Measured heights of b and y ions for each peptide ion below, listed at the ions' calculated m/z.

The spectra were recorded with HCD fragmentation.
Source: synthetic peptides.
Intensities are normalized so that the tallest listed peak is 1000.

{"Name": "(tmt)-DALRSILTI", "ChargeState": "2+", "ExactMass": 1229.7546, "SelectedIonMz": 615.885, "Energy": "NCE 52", "MZ": [132.10, 233.15, 343.21, 345.20, 386.73, 416.23, 529.32, 546.35, 886.57], "h": [180, 230, 270, 620, 100, 1000, 550, 280, 90], "ann": ["y1", "y2", "b4²⁺", "b1", "b5²⁺", "b2", "b3", "y5", "y8"]}

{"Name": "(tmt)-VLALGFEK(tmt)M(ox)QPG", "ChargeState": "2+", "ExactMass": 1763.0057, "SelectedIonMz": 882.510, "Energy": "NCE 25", "MZ": [173.09, 301.15, 329.24, 442.32, 448.19, 513.36, 626.33, 626.44, 658.92, 683.47, 718.39, 732.44, 796.47, 805.44, 830.53, 844.99, 934.49, 959.58, 1081.55, 1138.58, 1251.66, 1322.70, 1435.78], "h": [30, 20, 180, 150, 20, 180, 10, 230, 50, 70, 20, 90, 1000, 90, 50, 30, 50, 60, 30, 160, 70, 50, 70], "ann": ["y2", "y3", "b1", "b2", "y4", "b3", "y9²⁺", "b4", "b8²⁺", "b5", "y11²⁺", "b9²⁺", "b10²⁺", "y5", "b6", "b11²⁺", "y6", "b7", "y7", "y8", "y9", "y10", "y11"]}

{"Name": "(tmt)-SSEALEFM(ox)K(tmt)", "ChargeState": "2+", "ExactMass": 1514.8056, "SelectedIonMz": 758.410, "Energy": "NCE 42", "MZ": [317.20, 376.28, 404.23, 523.31, 533.28, 604.31, 670.38, 717.40, 846.44, 993.51], "h": [310, 340, 230, 10, 870, 1000, 10, 660, 690, 170], "ann": ["b1", "y1", "b2", "y2", "b3", "b4", "y3", "b5", "b6", "b7"]}

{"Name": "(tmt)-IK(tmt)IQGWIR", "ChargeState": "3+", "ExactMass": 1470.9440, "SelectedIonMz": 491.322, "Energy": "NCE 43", "MZ": [175.12, 288.20, 343.25, 350.76, 407.30, 471.33, 474.28, 499.84, 531.30, 565.36, 592.88, 649.42, 772.45, 941.65, 998.68], "h": [1000, 180, 200, 310, 200, 560, 30, 920, 190, 240, 230, 160, 130, 30, 60], "ann": ["y1", "y2", "b1", "b2²⁺", "b3²⁺", "b4²⁺", "y3", "b5²⁺", "y4", "y7²⁺", "b6²⁺", "b7²⁺", "y6", "b4", "b5"]}

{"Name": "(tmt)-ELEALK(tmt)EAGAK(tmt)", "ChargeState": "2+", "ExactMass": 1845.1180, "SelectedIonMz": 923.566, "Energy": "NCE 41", "MZ": [359.21, 376.28, 447.31, 472.30, 504.33, 531.34, 571.86, 575.37, 587.88, 601.34, 623.40, 636.38, 671.90, 672.38, 687.92, 700.41, 704.41, 744.46, 785.46, 1061.67, 1142.72, 1174.76, 1245.79, 1271.76, 1342.80, 1374.84, 1399.82, 1470.86, 1487.92], "h": [920, 590, 230, 450, 510, 120, 90, 610, 100, 1000, 190, 140, 40, 950, 40, 80, 420, 160, 620, 310, 410, 190, 240, 360, 170, 140, 150, 60, 80], "ann": ["b1", "y1", "y2", "b2", "y3", "y6²⁺", "b6²⁺", "y4", "y7²⁺", "b3", "y8²⁺", "b7²⁺", "b8²⁺", "b4", "y9²⁺", "b9²⁺", "y5", "y10²⁺", "b5", "y6", "b6", "y7", "y8", "b7", "b8", "y9", "b9", "b10", "y10"]}

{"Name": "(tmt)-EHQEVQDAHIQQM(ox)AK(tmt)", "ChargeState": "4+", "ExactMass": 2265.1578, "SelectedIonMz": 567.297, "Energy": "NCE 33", "MZ": [248.64, 297.68, 312.67, 359.21, 361.71, 376.28, 377.19, 426.72, 435.21, 447.31, 472.91, 490.75, 496.27, 515.59, 548.27, 550.81, 558.28, 583.79, 586.33, 594.35, 643.84, 652.32, 707.87, 708.86, 722.41, 753.37, 757.40, 772.89, 821.92, 836.92, 850.47, 852.44, 963.55, 1095.53, 1166.56], "h": [60, 50, 440, 140, 30, 240, 1000, 250, 90, 430, 50, 80, 660, 160, 320, 90, 140, 190, 120, 140, 140, 330, 160, 100, 130, 120, 220, 130, 100, 70, 130, 100, 70, 50, 100], "ann": ["b2²⁺", "y3²⁺", "b3²⁺", "b1", "y4²⁺", "y1", "b4²⁺", "b5²⁺", "b9³⁺", "y2", "b10³⁺", "b6²⁺", "b2", "b11³⁺", "b7²⁺", "y7²⁺", "b12³⁺", "b8²⁺", "y8²⁺", "y3", "y9²⁺", "b9²⁺", "y10²⁺", "b10²⁺", "y4", "b4", "y11²⁺", "b11²⁺", "y12²⁺", "b12²⁺", "y5", "b5", "y6", "b7", "b8"]}

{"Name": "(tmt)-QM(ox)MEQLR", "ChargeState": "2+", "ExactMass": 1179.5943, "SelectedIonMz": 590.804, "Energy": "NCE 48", "MZ": [175.12, 288.20, 358.23, 416.26, 505.26, 545.30, 636.30, 676.34, 765.35], "h": [1000, 110, 570, 300, 120, 120, 40, 140, 30], "ann": ["y1", "y2", "b1", "y3", "b2", "y4", "b3", "y5", "b4"]}

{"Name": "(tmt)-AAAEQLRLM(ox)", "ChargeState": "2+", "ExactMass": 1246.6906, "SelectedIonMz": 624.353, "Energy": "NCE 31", "MZ": [166.05, 279.14, 301.21, 372.24, 443.28, 485.29, 541.83, 572.32, 676.38, 700.38, 813.47, 876.46, 947.50], "h": [790, 220, 690, 170, 110, 890, 1000, 370, 130, 310, 230, 90, 220], "ann": ["y1", "y2", "b1", "b2", "b3", "b7²⁺", "b8²⁺", "b4", "y5", "b5", "b6", "y7", "y8"]}

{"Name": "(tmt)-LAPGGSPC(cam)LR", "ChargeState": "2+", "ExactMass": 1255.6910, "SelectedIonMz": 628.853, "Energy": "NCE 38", "MZ": [175.12, 288.20, 343.25, 414.29, 422.21, 448.23, 511.34, 545.29, 568.37, 625.39, 632.32, 689.34, 712.42, 746.36, 843.41, 914.45, 969.50], "h": [370, 70, 1000, 850, 60, 10, 10, 110, 40, 110, 30, 30, 340, 100, 770, 430, 70], "ann": ["y1", "y2", "b1", "b2", "y8²⁺", "y3", "b3", "y4", "b4", "b5", "y5", "y6", "b6", "y7", "y8", "y9", "b8"]}

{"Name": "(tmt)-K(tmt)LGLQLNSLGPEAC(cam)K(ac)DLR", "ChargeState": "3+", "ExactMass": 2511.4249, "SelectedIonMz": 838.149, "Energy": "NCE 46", "MZ": [175.12, 288.20, 294.22, 350.76, 379.27, 403.23, 435.81, 499.84, 556.38, 573.34, 587.43, 613.41, 656.92, 700.51, 733.37, 757.53, 804.40, 870.62, 933.45, 998.68, 1030.50, 1087.52, 1200.60, 1225.80, 1287.64], "h": [420, 1000, 150, 100, 570, 50, 300, 770, 150, 40, 230, 220, 50, 70, 60, 140, 160, 90, 50, 100, 80, 110, 40, 30, 20], "ann": ["y1", "y2", "b1²⁺", "b2²⁺", "b3²⁺", "y3", "b4²⁺", "b5²⁺", "b6²⁺", "y4", "b1", "b7²⁺", "b8²⁺", "b2", "y5", "b3", "y6", "b4", "y7", "b5", "y8", "y9", "y10", "b7", "y11"]}

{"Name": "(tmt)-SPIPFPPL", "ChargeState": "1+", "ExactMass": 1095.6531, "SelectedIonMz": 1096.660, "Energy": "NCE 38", "MZ": [229.15, 317.20, 326.21, 414.26, 473.28, 527.34, 570.33, 624.39, 771.46], "h": [450, 530, 1000, 110, 20, 950, 20, 80, 200], "ann": ["y2", "b1", "y3", "b2", "y4", "b3", "y5", "b4", "b5"]}

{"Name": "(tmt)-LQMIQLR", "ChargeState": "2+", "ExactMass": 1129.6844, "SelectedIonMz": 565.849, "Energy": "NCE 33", "MZ": [175.12, 288.20, 343.25, 416.26, 471.31, 529.35, 602.35, 660.39, 715.44, 788.44, 843.50, 956.58], "h": [1000, 80, 540, 80, 430, 120, 810, 210, 680, 540, 840, 260], "ann": ["y1", "y2", "b1", "y3", "b2", "y4", "b3", "y5", "b4", "y6", "b5", "b6"]}

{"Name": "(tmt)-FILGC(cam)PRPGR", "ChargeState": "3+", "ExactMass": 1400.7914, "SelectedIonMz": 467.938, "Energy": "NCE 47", "MZ": [165.10, 175.12, 232.14, 291.68, 329.19, 371.69, 377.24, 400.20, 456.75, 490.32, 513.29, 582.35, 603.41, 660.43, 799.40, 820.46, 912.48], "h": [20, 370, 70, 70, 570, 10, 1000, 50, 60, 690, 50, 30, 160, 110, 30, 10, 20], "ann": ["y3²⁺", "y1", "y2", "y5²⁺", "y3", "y6²⁺", "b1", "y7²⁺", "y8²⁺", "b2", "y9²⁺", "y5", "b3", "b4", "y7", "b5", "y8"]}